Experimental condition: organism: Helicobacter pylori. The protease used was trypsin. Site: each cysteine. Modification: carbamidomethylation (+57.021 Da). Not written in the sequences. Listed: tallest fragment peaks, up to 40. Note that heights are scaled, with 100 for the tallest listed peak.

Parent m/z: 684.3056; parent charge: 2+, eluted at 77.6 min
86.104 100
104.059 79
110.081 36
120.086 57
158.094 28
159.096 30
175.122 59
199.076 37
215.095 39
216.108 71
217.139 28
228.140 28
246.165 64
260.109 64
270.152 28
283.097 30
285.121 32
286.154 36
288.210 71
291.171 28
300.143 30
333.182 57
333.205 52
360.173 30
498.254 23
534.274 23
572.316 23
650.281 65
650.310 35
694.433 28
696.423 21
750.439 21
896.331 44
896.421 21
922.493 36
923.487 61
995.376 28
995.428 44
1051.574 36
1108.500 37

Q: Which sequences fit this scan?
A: GAMIVMDMADSAR
Reliability: firm, 99%

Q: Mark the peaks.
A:
- y1-NH3, 158.09
- y1, 175.12
- y2-H2O, 228.14
- y2, 246.17
- b3, 260.11
- y3, 333.18
- y6, 650.28
- y8, 896.33
- y9, 995.43
- y10, 1108.50